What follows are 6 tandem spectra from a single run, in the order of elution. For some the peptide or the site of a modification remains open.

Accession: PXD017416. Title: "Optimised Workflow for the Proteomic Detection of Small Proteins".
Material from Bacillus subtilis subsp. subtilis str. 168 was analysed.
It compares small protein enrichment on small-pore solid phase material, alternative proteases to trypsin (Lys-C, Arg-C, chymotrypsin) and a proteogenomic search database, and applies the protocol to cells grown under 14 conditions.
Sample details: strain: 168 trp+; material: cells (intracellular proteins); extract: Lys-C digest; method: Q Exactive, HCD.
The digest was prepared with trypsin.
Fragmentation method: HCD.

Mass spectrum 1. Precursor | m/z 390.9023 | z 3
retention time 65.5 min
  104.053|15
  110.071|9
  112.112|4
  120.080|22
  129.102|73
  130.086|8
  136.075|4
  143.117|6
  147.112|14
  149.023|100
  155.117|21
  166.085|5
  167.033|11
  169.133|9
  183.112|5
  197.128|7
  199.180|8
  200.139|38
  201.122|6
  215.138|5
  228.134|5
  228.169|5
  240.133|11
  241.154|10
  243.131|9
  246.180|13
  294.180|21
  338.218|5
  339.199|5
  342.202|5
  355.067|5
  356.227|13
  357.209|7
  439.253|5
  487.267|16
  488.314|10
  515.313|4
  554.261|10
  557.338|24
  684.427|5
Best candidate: KNIMPVLEVK
Est. probability: 0.99
Chemical formula: C53H95N13O14S
Intensity explained: 36%
Protein match: Small ribosomal subunit protein uS7 (rpsG, P21469)
Precursor neutral mass: 1169.685 Da
Peak annotations: 104.053: immonium M; 129.102: y1-H2O; 130.086: y1-NH3; 147.112: y1; 228.169: y2-H2O; 246.180: y2; 338.218: b3-H2O; 339.199: b3-NH3; 342.202: b6 2+; 356.227: b3; 357.209: y3-H2O; 439.253: int PVLE; 487.267: b4; 488.314: y4; 684.427: y6

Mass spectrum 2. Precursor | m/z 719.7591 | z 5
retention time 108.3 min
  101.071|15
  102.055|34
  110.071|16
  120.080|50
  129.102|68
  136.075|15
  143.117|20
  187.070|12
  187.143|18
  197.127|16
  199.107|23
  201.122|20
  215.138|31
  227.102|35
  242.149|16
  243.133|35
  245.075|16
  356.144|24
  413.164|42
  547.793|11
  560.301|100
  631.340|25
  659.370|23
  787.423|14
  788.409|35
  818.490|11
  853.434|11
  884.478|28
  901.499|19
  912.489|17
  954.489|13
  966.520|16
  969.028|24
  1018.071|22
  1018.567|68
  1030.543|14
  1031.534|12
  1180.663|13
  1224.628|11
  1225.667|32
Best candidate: FGLADKMSHISTGGGASLEFM[+15.9949]EGKELPGVAALNDK picked at isotope +1
Est. probability: 0.35
Could also be: FGLADKM[+15.9949]SHISTGGGASLEFMEGKELPGVAALNDK picked at isotope +1 (0.25)
Precursor neutral mass: 3593.759 Da (M+1 peak)
Peak annotations (top candidate): 102.055: immonium E; 110.071: immonium H; 120.080: immonium F; 129.102: y1-H2O; 242.149: int GLA; 560.301: y5; 631.340: y6; 787.423: y8; 884.478: y9

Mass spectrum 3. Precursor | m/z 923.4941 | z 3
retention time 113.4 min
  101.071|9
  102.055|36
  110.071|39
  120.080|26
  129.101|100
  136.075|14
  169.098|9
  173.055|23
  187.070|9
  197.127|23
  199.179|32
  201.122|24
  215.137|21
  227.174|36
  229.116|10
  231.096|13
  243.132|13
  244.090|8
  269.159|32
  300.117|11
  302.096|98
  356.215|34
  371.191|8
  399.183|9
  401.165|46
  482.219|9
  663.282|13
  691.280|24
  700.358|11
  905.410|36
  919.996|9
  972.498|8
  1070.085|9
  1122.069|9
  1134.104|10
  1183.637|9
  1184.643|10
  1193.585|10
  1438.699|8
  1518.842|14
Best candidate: DGEVVETSVGFKPKEALQELVNKHL picked at isotope +2
Est. probability: 0.90
Chemical formula: C123H200N32O40
Intensity explained: 41%
Protein match: Thioredoxin (trxA, P14949)
Precursor neutral mass: 2767.460 Da (M+2 peak)
Peak annotations: 101.071: immonium Q; 102.055: immonium E; 110.071: immonium H; 120.080: immonium F; 173.055: b2; 269.159: y2; 302.096: b3; 371.191: int LQE; 401.165: b4; 482.219: b5-H2O; 1134.104: y20 2+; 1183.637: y21 2+; 1518.842: y13

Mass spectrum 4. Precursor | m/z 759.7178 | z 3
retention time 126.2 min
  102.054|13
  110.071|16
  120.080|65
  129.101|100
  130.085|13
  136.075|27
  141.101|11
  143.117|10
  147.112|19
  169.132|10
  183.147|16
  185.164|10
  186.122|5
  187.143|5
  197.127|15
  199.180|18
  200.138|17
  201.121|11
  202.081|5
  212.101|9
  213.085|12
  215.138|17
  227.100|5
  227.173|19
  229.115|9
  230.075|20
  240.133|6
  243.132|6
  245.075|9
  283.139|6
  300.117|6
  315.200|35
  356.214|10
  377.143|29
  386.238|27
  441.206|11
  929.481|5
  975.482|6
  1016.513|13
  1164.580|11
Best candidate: NDFLTGPNAIAFSTEDVVAPAK
Est. probability: 0.90
Chemical formula: C102H157N25O34
Intensity explained: 59%
Protein match: Large ribosomal subunit protein uL10 (rplJ, P42923)
Precursor neutral mass: 2276.132 Da
Peak annotations: 102.054: immonium E; 120.080: immonium F; 129.101: y1-H2O; 130.085: y1-NH3; 147.112: y1; 200.138: y2-H2O; 201.121: y2-NH3; 202.081: a2; 230.075: b2; 240.133: int APA; 283.139: int PNA; 315.200: y3; 377.143: b3; 386.238: y4; 929.481: y9; 1016.513: y10

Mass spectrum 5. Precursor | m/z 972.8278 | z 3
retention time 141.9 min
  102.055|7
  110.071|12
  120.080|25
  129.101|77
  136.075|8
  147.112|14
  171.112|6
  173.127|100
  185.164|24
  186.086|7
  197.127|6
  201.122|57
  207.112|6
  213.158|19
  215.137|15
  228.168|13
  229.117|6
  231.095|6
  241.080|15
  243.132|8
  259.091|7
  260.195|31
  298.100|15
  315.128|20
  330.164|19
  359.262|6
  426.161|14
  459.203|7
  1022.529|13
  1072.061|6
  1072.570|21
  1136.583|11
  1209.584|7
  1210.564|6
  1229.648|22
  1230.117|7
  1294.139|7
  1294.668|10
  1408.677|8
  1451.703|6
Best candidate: SLEEGQEVSFEIVEGNRGPQASNVVKL picked at isotope +1
Est. probability: 0.60
Could also be: SLEEGQ[+0.9840]EVSFEIVEGNRGPQASNVVKL (0.30)
Protein match: Cold shock protein CspD (cspD, P51777)
Precursor neutral mass: 2915.462 Da (M+1 peak)
Peak annotations (top candidate): 102.055: immonium E; 120.080: immonium F; 173.127: a2; 185.164: int IV-CO; 186.086: int GQ; 201.122: b2; 213.158: int IV; 215.137: int LE-CO; 228.168: int VK; 229.117: int EV; 231.095: int EE-CO; 241.080: int EE-H2O; 243.132: int LE; 259.091: int EE; 260.195: y2; 315.128: int EGQ; 330.164: b3; 359.262: y3; 459.203: b4; 1022.529: y19 2+; 1072.061: y20 2+; 1072.570: y20 2+ isotope; 1136.583: y21 2+

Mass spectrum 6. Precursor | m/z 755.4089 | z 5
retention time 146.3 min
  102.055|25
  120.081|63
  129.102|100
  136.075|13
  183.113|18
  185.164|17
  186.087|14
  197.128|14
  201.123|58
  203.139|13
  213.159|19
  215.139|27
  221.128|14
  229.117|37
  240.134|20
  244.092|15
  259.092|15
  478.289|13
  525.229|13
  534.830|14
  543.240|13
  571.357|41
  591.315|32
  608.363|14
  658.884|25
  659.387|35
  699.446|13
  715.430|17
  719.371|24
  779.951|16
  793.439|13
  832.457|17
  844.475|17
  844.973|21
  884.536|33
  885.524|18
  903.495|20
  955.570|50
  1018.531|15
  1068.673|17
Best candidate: IVINM[+15.9949]GVGDAVQNAKAIDSAVEELTFIAGQKPVVTR picked at isotope +3
Est. probability: 0.45
Could also be: IVIN[+0.9840]M[+15.9949]GVGDAVQNAKAIDSAVEELTFIAGQKPVVTR picked at isotope +2 (0.20); IVINM[+15.9949]GVGDAVQN[+0.9840]AKAIDSAVEELTFIAGQKPVVTR picked at isotope +2 (0.20); IVINM[+15.9949]GVGDAVQ[+0.9840]NAKAIDSAVEELTFIAGQKPVVTR picked at isotope +2 (0.05)
Protein match: Large ribosomal subunit protein uL5 (rplE, P12877)
Precursor neutral mass: 3772.008 Da (M+3 peak)
Peak annotations (top candidate): 102.055: immonium E; 120.081: immonium F; 185.164: a2; 213.159: b2; 244.092: int GDA; 478.289: y9 2+; 534.830: y10 2+; 571.357: y5; 608.363: y11 2+; 658.884: y12 2+; 659.387: y12 2+ isotope; 699.446: y6; 715.430: y13 2+; 779.951: y14 2+; 844.475: y15 2+; 844.973: y15 2+ isotope; 884.536: y8; 955.570: y9